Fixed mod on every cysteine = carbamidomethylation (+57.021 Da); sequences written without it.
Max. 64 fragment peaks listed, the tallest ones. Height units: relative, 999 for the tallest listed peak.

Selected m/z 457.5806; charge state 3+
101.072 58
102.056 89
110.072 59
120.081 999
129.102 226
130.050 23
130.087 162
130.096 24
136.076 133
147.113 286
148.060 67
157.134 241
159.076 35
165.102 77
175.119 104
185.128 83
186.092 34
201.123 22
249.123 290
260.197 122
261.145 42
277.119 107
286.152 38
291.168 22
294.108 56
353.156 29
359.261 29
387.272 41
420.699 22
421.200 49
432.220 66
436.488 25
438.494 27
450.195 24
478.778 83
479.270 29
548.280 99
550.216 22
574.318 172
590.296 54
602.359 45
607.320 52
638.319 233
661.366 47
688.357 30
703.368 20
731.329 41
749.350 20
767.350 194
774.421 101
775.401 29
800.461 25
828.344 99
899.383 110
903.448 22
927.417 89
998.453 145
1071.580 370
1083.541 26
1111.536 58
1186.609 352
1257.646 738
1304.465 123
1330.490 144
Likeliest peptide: LADDRPSQEVIK
Conf.: 99%
Other possibilities: none close
Modified residues: none | Monoisotopic mass: 1369.7201 Da | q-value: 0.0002 | Source protein: Outer membrane protein OmpA (SAMN05444388_10515, A0A1M5NJH2) | Position in protein: 45-56 | Protein's organism: Flavobacterium johnsoniae | Observed mass: 1369.720 Da | Residues the ladder does not order: R5-E9
Assignments:
Q immonium	101.072
E immonium	102.056
y1-18	129.102
y1-17	130.087
y1	147.113
a2	157.134
b2	185.128
y2	260.197
y3	359.261
y8^2	478.778
y9	1071.580
a10	1083.541
b10	1111.536
y10	1186.609
y11	1257.646

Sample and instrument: Sampled organism(s): Flavobacterium johnsoniae. Conditions of this sample: strain: CJ1827 (streptomycin-resistant derivative of ATCC 17061); material: cell lysate; medium: Casitone Yeast Extract (CYE); extract: anti-GFP co-immunoprecipitation after DSSO cross-linking. Digested with trypsin. The mass spectrometer was Q Exactive Plus. The peak lists were processed by MaxQuant, which moves fragments of known charge to their 1+ m/z.